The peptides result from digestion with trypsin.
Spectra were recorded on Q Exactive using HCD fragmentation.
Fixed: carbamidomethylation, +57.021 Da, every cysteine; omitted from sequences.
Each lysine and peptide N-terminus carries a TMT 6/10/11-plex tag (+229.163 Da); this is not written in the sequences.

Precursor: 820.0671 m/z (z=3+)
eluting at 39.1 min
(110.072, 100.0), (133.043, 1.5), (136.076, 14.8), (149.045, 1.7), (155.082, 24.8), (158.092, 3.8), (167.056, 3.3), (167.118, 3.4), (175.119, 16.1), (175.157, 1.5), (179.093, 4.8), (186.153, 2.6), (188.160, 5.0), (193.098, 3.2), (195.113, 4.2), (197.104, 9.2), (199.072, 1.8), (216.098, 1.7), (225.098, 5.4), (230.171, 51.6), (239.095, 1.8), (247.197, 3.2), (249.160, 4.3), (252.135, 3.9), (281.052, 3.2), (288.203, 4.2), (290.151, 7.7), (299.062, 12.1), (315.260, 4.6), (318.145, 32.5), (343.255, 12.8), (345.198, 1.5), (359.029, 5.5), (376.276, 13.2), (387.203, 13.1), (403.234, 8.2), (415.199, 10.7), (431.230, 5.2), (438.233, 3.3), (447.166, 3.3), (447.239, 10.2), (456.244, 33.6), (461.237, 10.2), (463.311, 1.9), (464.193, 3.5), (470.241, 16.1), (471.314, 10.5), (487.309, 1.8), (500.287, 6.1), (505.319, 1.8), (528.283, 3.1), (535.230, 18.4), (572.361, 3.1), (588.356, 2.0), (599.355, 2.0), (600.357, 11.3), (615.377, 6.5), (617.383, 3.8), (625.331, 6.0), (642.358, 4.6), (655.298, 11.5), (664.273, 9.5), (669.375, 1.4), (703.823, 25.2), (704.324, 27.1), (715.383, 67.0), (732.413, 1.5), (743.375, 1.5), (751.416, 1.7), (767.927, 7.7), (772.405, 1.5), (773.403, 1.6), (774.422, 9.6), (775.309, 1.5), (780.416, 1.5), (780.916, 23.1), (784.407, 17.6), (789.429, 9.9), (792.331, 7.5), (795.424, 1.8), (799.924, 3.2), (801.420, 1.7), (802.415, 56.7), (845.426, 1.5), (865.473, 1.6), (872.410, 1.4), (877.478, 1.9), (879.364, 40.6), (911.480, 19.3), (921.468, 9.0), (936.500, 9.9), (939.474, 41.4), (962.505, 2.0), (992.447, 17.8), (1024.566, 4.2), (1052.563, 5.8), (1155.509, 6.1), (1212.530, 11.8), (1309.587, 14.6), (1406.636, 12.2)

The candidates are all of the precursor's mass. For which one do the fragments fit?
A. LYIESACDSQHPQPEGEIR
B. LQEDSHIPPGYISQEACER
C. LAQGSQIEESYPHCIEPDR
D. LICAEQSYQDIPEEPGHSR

Option B, LQEDSHIPPGYISQEACER. Ion matches (b and y): 3 for A, 22 for B, 4 for C and 2 for D.

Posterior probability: 99%
Ions assigned: 110.07 -> imm H; 133.04 -> imm C(cam); 136.08 -> imm Y; 155.08 -> int(PG); 158.09 -> y1-17; 167.12 -> int(PP-28); 175.12 -> y1; 195.11 -> int(PP); 197.10 -> int(SH-28); 216.10 -> int(SQ); 225.10 -> int(SH); 230.17 -> cleaved tag; 252.14 -> int(PPG); 315.26 -> a1; 318.15 -> int(PGY); 343.26 -> b1; 415.20 -> int(PPGY); 431.23 -> int(PGYI); 447.17 -> y3-17; 461.24 -> b6-18^2; 464.19 -> y3; 470.24 -> b6^2; 471.31 -> b2; 528.28 -> int(PPGYI); 535.23 -> y4; 572.36 -> a3; 600.36 -> b3; 655.30 -> y11^2; 664.27 -> y5; 703.82 -> y12^2; 704.32 -> y12^2 iso1; 715.38 -> b4; 774.42 -> a5; 775.31 -> y6-17; 784.41 -> b5-18; 792.33 -> y6; 802.42 -> b5; 872.41 -> y15^2; 879.36 -> y7; 911.48 -> a6; 921.47 -> b6-18; 939.47 -> b6; 992.45 -> y8; 1024.57 -> a7; 1052.56 -> b7; 1155.51 -> y9; 1212.53 -> y10; 1309.59 -> y11; 1406.64 -> y12